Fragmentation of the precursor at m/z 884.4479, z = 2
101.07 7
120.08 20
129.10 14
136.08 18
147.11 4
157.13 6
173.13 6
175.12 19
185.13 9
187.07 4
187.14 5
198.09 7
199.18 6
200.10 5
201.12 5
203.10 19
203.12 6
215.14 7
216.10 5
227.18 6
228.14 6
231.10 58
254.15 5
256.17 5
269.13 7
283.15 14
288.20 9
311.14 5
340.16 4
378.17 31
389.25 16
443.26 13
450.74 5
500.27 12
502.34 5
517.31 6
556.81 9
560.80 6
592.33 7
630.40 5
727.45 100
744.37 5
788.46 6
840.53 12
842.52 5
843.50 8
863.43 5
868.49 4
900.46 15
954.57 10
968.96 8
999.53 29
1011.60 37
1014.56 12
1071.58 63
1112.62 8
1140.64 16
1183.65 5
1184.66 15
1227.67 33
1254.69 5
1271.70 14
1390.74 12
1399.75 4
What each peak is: 175.12: y1 +R | 288.20: y2 +L | 389.25: y3 +T | 517.31: y4 +Q | 630.40: y5 +L | 727.45: y6 +P | 840.53: y7 +I | 954.57: y8 +N | 1011.60: y9 +G | 1140.64: y10 +E | 1227.67: y11 +S | 1390.74: y12 +Y | 231.10: b2 +TE | 378.17: b3 +F | 203.10: a2 | 187.07: internal EG | 187.14: internal TL-CO | 215.14: internal TL | 228.14: internal NI | 283.15: internal FY-CO | 311.14: internal FY | 101.07: imm. Q | 120.08: imm. F | 136.08: imm. Y
Possible identities:
- TEFYSEGNIPLQTLR, probability 0.99
PTMs: none; Formula: C79H122N20O26; Share of listed intensity explained: 56%; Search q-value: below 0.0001; Residues the ladder does not order: T1-E2

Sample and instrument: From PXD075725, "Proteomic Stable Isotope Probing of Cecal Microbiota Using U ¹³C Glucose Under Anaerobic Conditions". Proteins were subjected to digestion with trypsin. These are HCD spectra acquired on Orbitrap Fusion Lumos.